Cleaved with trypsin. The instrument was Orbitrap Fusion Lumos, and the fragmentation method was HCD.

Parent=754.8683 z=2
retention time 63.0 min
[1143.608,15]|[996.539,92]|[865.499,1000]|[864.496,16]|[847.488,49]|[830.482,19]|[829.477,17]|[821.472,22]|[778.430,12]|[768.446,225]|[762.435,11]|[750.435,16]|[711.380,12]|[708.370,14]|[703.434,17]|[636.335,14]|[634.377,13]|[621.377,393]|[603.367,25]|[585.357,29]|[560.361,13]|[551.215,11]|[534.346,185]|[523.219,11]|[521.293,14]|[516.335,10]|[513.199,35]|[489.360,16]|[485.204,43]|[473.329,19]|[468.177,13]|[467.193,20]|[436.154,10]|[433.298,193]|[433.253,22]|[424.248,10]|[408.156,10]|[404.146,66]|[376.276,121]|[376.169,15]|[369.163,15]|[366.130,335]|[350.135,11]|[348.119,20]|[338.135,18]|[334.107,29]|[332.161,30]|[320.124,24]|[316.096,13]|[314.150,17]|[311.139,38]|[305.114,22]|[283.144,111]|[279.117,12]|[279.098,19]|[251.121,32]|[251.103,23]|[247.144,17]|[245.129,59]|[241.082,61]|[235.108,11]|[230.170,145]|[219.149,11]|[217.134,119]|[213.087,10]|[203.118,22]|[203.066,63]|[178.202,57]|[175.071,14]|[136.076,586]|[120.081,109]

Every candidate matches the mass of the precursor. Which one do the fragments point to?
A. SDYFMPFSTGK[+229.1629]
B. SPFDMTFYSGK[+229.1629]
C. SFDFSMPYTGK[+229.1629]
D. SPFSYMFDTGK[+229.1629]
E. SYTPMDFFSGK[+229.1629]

The answer is A, SDYFMPFSTGK[+229.1629].

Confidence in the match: 99%
Assigned peaks:
ion	m/z
y6+	865.499
Imm-Y	136.076
y4+	621.377
b3+	366.130
y5+	768.446
y2+	433.298
y3+	534.346
intact tag	230.170
y1+	376.276
int PF-CO	217.134
int YF-CO	283.144
Imm-F	120.081
y7+	996.539
b2+	203.066
int PF	245.129
y6-H2O+	847.488
a4+	485.204
int YF	311.139
b4+	513.199
int FM-CO	251.121
int PFS	332.161
y4-H2O+	603.367
int DY-CO	251.103
y6++	433.253
b3-H2O+	348.119
int DY	279.098
a3+	338.135
int PFS-H2O	314.150
y5-H2O+	750.435
int FMP	376.169
y8+	1143.608
a2+	175.071
int FM	279.117
int FS	235.108
y6-H2O++	424.248
y3-H2O+	516.335